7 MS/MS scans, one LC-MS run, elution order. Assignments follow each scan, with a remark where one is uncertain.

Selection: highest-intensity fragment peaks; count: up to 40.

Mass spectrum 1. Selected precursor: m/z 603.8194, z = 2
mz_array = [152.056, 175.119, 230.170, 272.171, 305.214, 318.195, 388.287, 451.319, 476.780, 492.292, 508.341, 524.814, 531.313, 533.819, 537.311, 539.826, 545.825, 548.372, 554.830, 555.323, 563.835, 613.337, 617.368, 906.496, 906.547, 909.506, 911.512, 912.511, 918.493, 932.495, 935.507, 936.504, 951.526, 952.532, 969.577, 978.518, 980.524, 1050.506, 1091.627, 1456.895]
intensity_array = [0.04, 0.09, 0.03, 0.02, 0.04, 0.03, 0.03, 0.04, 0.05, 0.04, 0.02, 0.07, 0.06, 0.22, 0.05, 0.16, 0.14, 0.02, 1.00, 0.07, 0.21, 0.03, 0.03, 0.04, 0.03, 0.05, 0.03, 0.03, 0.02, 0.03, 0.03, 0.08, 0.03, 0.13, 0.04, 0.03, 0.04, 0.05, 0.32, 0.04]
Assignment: [TMTpro]-RS[Phospho]SFGLR
P(correct): 0.45
Could also be: [TMTpro]-RSS[Phospho]FGLR, probability 0.45
Too few site-determining ions to place the modification firmly.
Labelled peaks for the leading candidate: precursor-H3PO4²⁺ = 554.830, y1 = 175.119, tag ion = 305.214, y4 = 492.292, b3-H3PO4 = 617.368

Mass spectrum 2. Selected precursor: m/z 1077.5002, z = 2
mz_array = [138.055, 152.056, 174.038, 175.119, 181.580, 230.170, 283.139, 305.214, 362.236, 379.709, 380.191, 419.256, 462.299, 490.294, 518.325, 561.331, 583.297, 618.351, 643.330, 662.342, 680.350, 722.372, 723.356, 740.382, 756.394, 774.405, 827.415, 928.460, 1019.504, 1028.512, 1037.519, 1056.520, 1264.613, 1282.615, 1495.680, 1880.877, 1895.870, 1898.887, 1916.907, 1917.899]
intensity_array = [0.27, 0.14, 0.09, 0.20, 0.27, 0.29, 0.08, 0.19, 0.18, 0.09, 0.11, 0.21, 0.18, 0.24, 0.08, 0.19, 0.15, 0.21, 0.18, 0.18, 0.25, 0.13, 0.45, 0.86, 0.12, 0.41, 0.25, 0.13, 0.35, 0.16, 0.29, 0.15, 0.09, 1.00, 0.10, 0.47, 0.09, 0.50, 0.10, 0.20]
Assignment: [TMTpro]-GGAAGSS[Phospho]PEQTSPPGGAWR
P(correct): 0.85
Could also be: [TMTpro]-GGAAGS[Phospho]SPEQTSPPGGAWR, probability 0.15
Too few site-determining ions to place the modification firmly.
Labelled peaks for the leading candidate: y12 = 1282.615, y7 = 740.382, y7-NH3 = 723.356, b7-H3PO4 = 774.405, y8 = 827.415, b3 = 490.294, b2 = 419.256, b5 = 618.351, y1 = 175.119, b4 = 561.331, tag ion = 305.214, b1 = 362.236, y6 = 643.330, a3 = 462.299, precursor-H3PO4²⁺ = 1028.512, y10 = 1056.520, y9 = 928.460, internal PPGGA = 380.191, y15-H3PO4 = 1495.680, y12-H2O = 1264.613, internal PGGA = 283.139

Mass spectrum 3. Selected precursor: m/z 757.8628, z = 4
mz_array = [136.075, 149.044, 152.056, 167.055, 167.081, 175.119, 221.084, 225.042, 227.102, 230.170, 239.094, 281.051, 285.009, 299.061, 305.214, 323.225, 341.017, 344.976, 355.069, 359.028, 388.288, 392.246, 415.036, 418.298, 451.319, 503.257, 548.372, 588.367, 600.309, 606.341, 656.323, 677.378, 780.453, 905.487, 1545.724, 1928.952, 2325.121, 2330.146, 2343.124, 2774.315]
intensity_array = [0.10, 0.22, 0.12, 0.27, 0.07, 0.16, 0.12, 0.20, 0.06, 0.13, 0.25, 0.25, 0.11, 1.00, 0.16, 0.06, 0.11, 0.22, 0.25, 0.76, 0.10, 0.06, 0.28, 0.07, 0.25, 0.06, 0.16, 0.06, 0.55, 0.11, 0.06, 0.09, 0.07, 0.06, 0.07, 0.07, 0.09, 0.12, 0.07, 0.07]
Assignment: [TMTpro]-SVDALDDINRPGSTESGRSS[Phospho]PPSSGR
P(correct): 0.50
Could also be: [TMTpro]-SVDALDDINRPGSTES[Phospho]GRSSPPSSGR, probability 0.10; [TMTpro]-SVDALDDINRPGSTESGRS[Phospho]SPPSSGR, probability 0.10; [TMTpro]-SVDALDDINRPGS[Phospho]TESGRSSPPSSGR, probability 0.10
Too few site-determining ions to place the modification firmly.
Labelled peaks for the leading candidate: y6 = 600.309, y1 = 175.119, tag ion = 305.214, b3 = 606.341, y23-H3PO4 = 2325.121, b4 = 677.378, b1 = 392.246, y5 = 503.257, b6 = 905.487

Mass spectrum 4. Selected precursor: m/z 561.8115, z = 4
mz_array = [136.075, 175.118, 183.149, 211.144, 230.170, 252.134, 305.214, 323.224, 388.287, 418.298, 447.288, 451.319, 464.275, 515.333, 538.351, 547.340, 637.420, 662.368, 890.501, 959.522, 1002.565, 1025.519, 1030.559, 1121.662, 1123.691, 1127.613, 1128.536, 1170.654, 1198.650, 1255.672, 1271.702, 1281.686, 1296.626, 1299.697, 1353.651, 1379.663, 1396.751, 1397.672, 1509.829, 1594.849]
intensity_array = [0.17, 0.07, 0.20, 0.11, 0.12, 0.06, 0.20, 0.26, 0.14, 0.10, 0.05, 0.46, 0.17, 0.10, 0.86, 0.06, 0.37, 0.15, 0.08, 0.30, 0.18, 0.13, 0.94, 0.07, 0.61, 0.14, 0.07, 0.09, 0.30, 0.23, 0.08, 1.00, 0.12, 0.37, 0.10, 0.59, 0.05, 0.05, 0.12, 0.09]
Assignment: [TMTpro]-REQTAS[Phospho]APATPLVSK[TMTpro]
P(correct): 0.95
Could also be: [TMTpro]-REQT[Phospho]ASAPATPLVSK[TMTpro], probability 0.05
Too few site-determining ions to place the modification firmly.
Labelled peaks for the leading candidate: b7-H3PO4 = 1030.559, y2 = 538.351, b10-H2O = 1379.663, y1 = 451.319, b10-H3PO4 = 1299.697, y3 = 637.420, b9-H3PO4 = 1198.650, b6-H3PO4 = 959.522, tag ion = 305.214, internal PL-CO = 183.149, b8-H3PO4 = 1127.613, b9 = 1296.626, b12-H3PO4 = 1509.829, internal PL = 211.144, b5 = 890.501, b7 = 1128.536, b11-H3PO4 = 1396.751, b10 = 1397.672

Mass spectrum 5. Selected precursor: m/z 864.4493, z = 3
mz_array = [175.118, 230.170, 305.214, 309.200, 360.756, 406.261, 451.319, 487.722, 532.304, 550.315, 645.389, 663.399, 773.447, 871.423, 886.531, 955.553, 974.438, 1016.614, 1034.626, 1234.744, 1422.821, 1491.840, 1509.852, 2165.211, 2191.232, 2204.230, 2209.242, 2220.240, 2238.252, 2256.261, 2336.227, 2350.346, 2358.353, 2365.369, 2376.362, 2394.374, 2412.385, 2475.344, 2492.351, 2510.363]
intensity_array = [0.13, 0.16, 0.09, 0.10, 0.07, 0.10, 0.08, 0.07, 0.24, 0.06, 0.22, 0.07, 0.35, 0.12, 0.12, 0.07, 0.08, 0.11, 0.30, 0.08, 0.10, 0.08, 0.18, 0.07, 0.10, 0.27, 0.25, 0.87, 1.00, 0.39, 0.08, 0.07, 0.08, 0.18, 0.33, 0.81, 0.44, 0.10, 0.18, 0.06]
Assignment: [TMTpro]-TGS[Phospho]LQLSSTSIGTSS[Phospho]LK[TMTpro]R
P(correct): 0.45
Could also be: [TMTpro]-TGS[Phospho]LQLSSTSIGTS[Phospho]SLK[TMTpro]R, probability 0.30; [TMTpro]-TGS[Phospho]LQLSSTSIGT[Phospho]SSLK[TMTpro]R, probability 0.20
Too few site-determining ions to place the modification firmly.
Labelled peaks for the leading candidate: b5-H3PO4 = 773.447, y7-H3PO4 = 1034.626, b3-H3PO4 = 532.304, b4-H3PO4 = 645.389, y12-H3PO4 = 1509.852, y1 = 175.118, b5 = 871.423, b6-H3PO4 = 886.531, b1 = 406.261, y11-H3PO4 = 1422.821, tag ion = 305.214, y9-H3PO4 = 1234.744, y3²⁺ = 360.756

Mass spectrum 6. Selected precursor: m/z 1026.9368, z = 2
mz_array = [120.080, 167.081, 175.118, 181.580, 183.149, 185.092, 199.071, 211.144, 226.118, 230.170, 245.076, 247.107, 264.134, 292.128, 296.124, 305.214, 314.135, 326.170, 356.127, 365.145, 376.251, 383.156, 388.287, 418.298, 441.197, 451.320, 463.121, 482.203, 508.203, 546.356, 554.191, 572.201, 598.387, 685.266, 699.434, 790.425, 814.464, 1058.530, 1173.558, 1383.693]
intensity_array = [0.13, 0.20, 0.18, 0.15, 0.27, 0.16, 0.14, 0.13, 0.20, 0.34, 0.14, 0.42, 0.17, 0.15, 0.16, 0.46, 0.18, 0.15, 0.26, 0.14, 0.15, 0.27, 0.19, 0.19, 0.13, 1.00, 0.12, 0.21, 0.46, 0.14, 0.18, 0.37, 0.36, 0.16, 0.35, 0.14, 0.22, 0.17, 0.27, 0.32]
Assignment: [Acetyl]-M[Oxidation]S[Phospho]PTDPLDDEDTFK[TMTpro]
P(correct): 0.95
Labelled peaks: y1 = 451.320, tag ion = 305.214, b5-H3PO4 = 572.201, y2 = 598.387, y3 = 699.434, y9 = 1383.693, y7 = 1173.558, b3-H3PO4 = 356.127, y4 = 814.464, internal PTD = 314.135, y6 = 1058.530, internal PLDDED = 685.266, internal PTD-H2O = 296.124, internal DPL = 326.170, imm F = 120.080, internal DPLD = 441.197

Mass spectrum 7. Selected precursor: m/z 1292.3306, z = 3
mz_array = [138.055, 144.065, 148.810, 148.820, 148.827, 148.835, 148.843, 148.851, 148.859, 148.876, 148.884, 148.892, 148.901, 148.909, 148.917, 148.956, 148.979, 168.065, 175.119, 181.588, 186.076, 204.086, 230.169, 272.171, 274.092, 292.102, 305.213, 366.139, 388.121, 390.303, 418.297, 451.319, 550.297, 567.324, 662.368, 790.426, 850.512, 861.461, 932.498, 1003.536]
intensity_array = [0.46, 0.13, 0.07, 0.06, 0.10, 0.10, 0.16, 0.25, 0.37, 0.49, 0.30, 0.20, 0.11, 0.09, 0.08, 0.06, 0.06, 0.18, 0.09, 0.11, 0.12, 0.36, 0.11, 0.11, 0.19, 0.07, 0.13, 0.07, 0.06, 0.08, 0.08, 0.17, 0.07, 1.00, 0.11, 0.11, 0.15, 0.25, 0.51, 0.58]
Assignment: [TMTpro]-LEDQAAAPSSGGLGSLTPSAAGSTSS[Phospho]LAGVGLLPPTPR
P(correct): 0.15
Could also be: [TMTpro]-LEDQAAAPSSGGLGSLT[Phospho]PSAAGSTSSLAGVGLLPPTPR, probability 0.15; [TMTpro]-LEDQAAAPSSGGLGSLTPSAAGSTS[Phospho]SLAGVGLLPPTPR, probability 0.10; [TMTpro]-LEDQAAAPSSGGLGSLTPSAAGS[Phospho]TSSLAGVGLLPPTPR, probability 0.10
Too few site-determining ions to place the modification firmly.
Labelled peaks for the leading candidate: y5 = 567.324, b7 = 1003.536, b6 = 932.498, b5 = 861.461, y8 = 850.512, tag ion = 305.213, y2 = 272.171, b3 = 662.368, b4 = 790.426, y1 = 175.119, a1 = 390.303, b1 = 418.297, y5-NH3 = 550.297

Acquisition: The sample analysed here came from Mus musculus. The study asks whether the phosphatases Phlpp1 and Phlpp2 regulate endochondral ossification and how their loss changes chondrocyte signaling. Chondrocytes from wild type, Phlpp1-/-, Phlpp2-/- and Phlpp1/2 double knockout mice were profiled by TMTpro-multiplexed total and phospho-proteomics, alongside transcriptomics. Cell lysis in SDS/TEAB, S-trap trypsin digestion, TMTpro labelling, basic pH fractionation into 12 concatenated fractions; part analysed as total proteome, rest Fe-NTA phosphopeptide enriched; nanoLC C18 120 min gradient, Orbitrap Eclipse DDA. The sample was digested using trypsin.